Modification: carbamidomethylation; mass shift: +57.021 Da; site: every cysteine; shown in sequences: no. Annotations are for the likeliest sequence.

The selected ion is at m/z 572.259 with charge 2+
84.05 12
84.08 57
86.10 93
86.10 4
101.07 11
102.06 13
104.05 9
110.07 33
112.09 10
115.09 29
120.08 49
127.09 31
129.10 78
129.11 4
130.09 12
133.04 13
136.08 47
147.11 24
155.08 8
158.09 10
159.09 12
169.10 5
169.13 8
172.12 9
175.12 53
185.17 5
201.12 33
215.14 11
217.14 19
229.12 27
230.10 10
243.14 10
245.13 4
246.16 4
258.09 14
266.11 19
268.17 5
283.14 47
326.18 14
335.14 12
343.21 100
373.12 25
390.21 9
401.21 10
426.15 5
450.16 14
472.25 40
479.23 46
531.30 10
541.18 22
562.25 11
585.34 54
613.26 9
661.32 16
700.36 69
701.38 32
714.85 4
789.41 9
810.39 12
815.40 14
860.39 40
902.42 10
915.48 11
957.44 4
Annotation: 175.12 -> y1; 246.16 -> y2; 343.21 -> y3; 472.25 -> y4; 585.34 -> y5; 700.36 -> y6; 860.39 -> y7; 957.44 -> y8; 479.23 -> y8^2; 158.09 -> y1-NH3; 326.18 -> y3-NH3; 266.11 -> b3-H2O; 426.15 -> b4-H2O; 541.18 -> b5-H2O; 102.06 -> a1; 127.09 -> int GP-CO; 155.08 -> int GP; 169.10 -> int PA; 201.12 -> int DL-CO; 215.14 -> int LE-CO; 229.12 -> int DL; 230.10 -> int PC-CO; 243.14 -> int LE; 258.09 -> int PC; 373.12 -> int PCD; 84.05 -> immonium E-H2O; 86.10 -> immonium L/I; 112.09 -> immonium R-NH3; 129.11 -> immonium R; 133.04 -> immonium C(cam)
Assignment: EGPCDLEPAR (99%)
PTMs: only the fixed ones | Molecular formula: C46H74N14O18S | Monoisotopic mass: 1142.5026 Da | Share of listed intensity explained: 55% | Bond coverage: 8 of 9 | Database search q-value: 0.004

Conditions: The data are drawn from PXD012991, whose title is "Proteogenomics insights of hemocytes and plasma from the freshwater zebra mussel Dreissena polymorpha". The sample comes from Dreissena polymorpha. Proteogenomic study of zebra mussel hemolymph combining RNA-seq-derived protein databases with shotgun proteomics to discover immune proteins in hemocytes and plasma. Four hemolymph-derived protein samples were analysed. Proteins were cut into peptides with trypsin. Instrument | Q Exactive.